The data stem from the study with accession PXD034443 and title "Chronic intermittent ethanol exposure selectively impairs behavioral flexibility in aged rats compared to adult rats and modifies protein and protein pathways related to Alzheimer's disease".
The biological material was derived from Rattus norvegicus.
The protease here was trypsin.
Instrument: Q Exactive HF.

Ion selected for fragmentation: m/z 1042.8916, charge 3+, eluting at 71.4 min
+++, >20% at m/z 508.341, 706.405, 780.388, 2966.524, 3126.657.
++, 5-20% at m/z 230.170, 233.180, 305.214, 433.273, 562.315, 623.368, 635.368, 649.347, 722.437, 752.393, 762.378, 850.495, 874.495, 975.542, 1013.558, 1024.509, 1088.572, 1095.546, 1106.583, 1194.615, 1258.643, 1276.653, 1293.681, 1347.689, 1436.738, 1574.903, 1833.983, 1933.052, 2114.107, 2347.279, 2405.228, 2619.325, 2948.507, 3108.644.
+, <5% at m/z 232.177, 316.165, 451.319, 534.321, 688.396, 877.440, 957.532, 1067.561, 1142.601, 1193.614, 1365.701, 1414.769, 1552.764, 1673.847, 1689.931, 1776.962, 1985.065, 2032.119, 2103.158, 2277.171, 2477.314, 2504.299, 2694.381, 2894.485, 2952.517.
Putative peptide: (tmtpro)-QESMPFAVVGSDK(tmtpro)EYQVN(deam)GK(tmtpro) [99%]
PTMs: a TMTpro tag on the N-terminus, a TMTpro tag on K13, deamidation on N18 and a TMTpro tag on K20; Elemental formula: C120[13C]21H223N27[15N]6O43S; Theoretical neutral mass: 3125.6525 Da; Explained intensity: 69%; Backbone bonds with an ion: 19 of 19; Measured neutral mass: 3125.653 Da
Peaks accounted for: 451.32 is y1; 508.34 is y2; 623.37 is y3; 722.44 is y4; 850.50 is y5; 1013.56 is y6; 1142.60 is y7; 1574.90 is y8; 1689.93 is y9; 1776.96 is y10; 1833.98 is y11; 1933.05 is y12; 2032.12 is y13; 2103.16 is y14; 2347.28 is y16; 2694.38 is y19; 1347.69 is y19(2+); 433.27 is b1; 562.32 is b2; 649.35 is b3; 780.39 is b4; 877.44 is b5; 1024.51 is b6; 1095.55 is b7; 1194.62 is b8; 1293.68 is b9; 1552.76 is b12; 1985.07 is b13; 2114.11 is b14; 2277.17 is b15; 2405.23 is b16; 2504.30 is b17; 2619.33 is b18; 762.38 is b4-H2O; 1276.65 is b9-NH3; 534.32 is a2; 752.39 is a4; 3126.66 is prec; 316.17 is int PFA; 635.37 is int SDK(tmtpro); 305.21 is cleaved tag